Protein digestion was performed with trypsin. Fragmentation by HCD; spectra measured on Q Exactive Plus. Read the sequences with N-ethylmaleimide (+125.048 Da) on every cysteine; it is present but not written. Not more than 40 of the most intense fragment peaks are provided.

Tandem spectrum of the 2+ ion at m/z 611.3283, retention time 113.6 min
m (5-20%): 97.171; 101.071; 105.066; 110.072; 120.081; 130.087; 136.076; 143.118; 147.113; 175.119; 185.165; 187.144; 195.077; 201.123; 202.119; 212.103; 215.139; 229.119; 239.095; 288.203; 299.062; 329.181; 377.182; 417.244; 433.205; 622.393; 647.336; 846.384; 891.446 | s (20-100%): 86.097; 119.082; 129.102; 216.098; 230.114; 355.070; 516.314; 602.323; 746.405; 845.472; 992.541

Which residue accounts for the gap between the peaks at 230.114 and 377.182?
Observed 147.068, residue mass 147.068, matched to phenylalanine (F).

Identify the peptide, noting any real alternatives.
TQFVVTLNGDK (very high)

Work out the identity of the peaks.
immonium L/I = 86.097, immonium Q = 101.071, immonium F = 120.081, y1-18 = 129.102, y1-17 = 130.087, y1 = 147.113, int(TL-28) = 187.144, int(VT) = 201.123, a2 = 202.119, b2-18 = 212.103, int(TL) = 215.139, b2 = 230.114, int(TLN) = 329.181, b3 = 377.182, y4 = 433.205, prec-18(2+) = 602.323, y6 = 647.336, y7 = 746.405, y8 = 845.472, y9 = 992.541

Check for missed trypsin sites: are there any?
No.